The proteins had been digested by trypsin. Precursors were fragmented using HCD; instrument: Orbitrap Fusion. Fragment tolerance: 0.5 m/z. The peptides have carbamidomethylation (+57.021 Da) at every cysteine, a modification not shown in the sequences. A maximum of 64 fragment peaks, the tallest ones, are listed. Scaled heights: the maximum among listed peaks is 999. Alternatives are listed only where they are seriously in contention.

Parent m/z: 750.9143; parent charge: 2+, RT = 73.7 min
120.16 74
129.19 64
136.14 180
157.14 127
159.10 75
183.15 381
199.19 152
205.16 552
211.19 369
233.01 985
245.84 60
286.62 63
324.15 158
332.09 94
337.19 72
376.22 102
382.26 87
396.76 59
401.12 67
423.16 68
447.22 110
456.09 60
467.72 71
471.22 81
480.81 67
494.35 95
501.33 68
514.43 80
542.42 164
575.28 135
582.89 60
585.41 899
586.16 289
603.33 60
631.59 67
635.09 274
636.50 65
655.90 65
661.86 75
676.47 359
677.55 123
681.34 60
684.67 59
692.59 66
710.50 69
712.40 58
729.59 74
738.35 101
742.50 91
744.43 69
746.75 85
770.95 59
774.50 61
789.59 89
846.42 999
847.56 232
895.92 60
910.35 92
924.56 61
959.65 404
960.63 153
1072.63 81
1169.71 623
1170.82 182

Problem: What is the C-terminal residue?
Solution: Arginine [R].

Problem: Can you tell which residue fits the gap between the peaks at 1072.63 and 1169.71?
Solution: Difference 97.08, in line with proline (P) (residue mass 97.05).

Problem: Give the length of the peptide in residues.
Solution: 15 residues.

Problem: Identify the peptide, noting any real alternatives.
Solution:
1. TMVPLIGLTQAGSGR - almost certain, 99%

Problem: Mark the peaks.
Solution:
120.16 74 unknown
129.19 64 unknown
136.14 180 unknown
157.14 127 y1-H2O
159.10 75 unknown
183.15 381 unknown
199.19 152 unknown
205.16 552 a2
211.19 369 unknown
233.01 985 b2
245.84 60 unknown
286.62 63 unknown
324.15 158 unknown
332.09 94 b3
337.19 72 unknown
376.22 102 y4
382.26 87 unknown
396.76 59 unknown
401.12 67 unknown
423.16 68 unknown
447.22 110 y5
456.09 60 unknown
467.72 71 unknown
471.22 81 unknown
480.81 67 unknown
494.35 95 unknown
501.33 68 unknown
514.43 80 a5
542.42 164 b5
575.28 135 y6
582.89 60 unknown
585.41 899 y12++
586.16 289 unknown
603.33 60 unknown
631.59 67 unknown
635.09 274 y13++
636.50 65 unknown
655.90 65 unknown
661.86 75 unknown
676.47 359 y7
677.55 123 y7 isotope
681.34 60 unknown
684.67 59 unknown
692.59 66 unknown
710.50 69 unknown
712.40 58 b7
729.59 74 unknown
738.35 101 unknown
742.50 91 unknown
744.43 69 unknown
746.75 85 unknown
770.95 59 unknown
774.50 61 unknown
789.59 89 y8
846.42 999 y9
847.56 232 y9 isotope
895.92 60 unknown
910.35 92 unknown
924.56 61 unknown
959.65 404 y10
960.63 153 y10 isotope
1072.63 81 y11
1169.71 623 y12
1170.82 182 y12 isotope